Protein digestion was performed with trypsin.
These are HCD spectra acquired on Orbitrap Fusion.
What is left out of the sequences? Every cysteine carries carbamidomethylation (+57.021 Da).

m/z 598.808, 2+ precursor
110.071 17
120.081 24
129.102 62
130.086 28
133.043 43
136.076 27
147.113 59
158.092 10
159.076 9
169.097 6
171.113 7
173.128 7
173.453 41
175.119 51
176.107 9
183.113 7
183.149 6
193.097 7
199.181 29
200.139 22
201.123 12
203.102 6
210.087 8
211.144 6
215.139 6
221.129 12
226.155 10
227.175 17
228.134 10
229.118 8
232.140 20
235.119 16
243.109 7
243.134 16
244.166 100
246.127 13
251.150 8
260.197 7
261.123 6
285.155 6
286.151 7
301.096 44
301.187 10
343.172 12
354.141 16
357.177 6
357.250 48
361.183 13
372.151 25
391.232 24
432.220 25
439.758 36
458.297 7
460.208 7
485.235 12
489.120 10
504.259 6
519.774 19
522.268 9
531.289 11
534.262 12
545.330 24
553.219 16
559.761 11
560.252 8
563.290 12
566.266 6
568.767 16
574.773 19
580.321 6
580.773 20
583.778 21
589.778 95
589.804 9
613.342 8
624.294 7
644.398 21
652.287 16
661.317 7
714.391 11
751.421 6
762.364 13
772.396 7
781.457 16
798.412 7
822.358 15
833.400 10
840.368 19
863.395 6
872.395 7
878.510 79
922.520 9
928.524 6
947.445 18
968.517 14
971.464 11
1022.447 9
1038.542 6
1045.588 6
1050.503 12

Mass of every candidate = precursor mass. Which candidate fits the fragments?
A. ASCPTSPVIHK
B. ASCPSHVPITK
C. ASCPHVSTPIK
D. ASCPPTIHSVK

Answer C: ASCPHVSTPIK.

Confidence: 0.99
Annotated peaks:
110.07	H immonium
129.10	y(1)-H2O
130.09	y(1)-NH3
133.04	C(cam) immonium
147.11	y(1)
159.08	b(2)
260.20	y(2)
301.10	b(3)-H2O
357.25	y(3)
391.23	y(7)++
439.76	y(8)++
458.30	y(4)
460.21	b(9)-H2O++
519.77	y(9)++
522.27	int PHVST
545.33	y(5)
553.22	b(5)
563.29	y(10)++
589.80	p-H2O++
624.29	a(6)
644.40	y(6)
652.29	b(6)
781.46	y(7)
822.36	b(8)-H2O
840.37	b(8)
878.51	y(8)
1038.54	y(9)
1050.50	b(10)